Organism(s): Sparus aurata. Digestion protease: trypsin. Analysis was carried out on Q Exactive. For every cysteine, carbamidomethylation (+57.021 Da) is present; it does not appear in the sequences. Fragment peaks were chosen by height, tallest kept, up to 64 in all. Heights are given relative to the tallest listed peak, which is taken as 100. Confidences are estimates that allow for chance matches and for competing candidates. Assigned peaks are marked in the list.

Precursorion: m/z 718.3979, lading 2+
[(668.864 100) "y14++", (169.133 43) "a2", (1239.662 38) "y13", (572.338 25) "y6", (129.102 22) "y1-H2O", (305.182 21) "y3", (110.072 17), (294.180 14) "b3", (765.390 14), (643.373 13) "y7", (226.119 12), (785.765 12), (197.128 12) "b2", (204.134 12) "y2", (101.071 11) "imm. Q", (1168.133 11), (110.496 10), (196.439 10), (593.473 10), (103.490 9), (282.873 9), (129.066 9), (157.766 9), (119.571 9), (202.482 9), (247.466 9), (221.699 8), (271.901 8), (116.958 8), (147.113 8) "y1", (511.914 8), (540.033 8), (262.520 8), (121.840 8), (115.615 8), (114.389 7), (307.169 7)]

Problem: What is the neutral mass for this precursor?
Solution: Subtract 1.00728 from the m/z and multiply the result by 2: 1434.781 Da.

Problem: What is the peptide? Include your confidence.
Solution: VPPVGSQQAPAVTGK, probability 99%

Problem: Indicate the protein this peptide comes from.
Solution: Ribosome binding protein 1a (RRBP1, A0A671YV38), residues 271 to 285.

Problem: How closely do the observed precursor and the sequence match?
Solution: Expected m/z 718.3988; deviation -1.3 ppm.